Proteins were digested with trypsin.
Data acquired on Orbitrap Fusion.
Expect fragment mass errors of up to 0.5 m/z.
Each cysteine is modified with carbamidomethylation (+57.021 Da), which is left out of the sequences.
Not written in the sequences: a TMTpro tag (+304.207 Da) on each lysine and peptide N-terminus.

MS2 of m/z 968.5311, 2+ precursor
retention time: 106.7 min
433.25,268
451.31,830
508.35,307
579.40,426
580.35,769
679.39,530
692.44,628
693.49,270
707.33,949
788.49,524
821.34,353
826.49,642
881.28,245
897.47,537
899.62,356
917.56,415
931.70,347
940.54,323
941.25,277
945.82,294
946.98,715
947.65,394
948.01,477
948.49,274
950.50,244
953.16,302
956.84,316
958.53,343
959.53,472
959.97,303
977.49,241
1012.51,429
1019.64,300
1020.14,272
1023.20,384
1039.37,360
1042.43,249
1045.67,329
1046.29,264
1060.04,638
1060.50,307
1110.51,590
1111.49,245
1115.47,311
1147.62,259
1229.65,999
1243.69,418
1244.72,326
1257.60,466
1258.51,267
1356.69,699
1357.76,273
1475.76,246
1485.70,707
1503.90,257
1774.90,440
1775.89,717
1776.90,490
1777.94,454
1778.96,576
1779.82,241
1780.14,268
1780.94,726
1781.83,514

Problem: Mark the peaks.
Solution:
451.31,y1 +K
580.35,y2 +E
679.39,y3 +V
826.49,y4 +F
897.47,y5 +A
1115.47,y7 +FA
1229.65,y8 +N
1475.76,y10 +MD
707.33,b4
821.34,b5 +N
1039.37,b7 +FA
1110.51,b8 +A
1257.60,b9 +F
1356.69,b10 +V
1485.70,b11 +E
433.25,a2 or y1-H2O
950.50,y6-H2O or b6-H2O
959.53,parent-H2O++
1111.49,b8 M+1
1258.51,b9 M+1
1357.76,b10 M+1

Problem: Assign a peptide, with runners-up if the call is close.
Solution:
- GVMDNFAAFVEK (confidence 99%)

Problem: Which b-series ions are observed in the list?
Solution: b4, b5, b7, b8, b9, b10 and b11.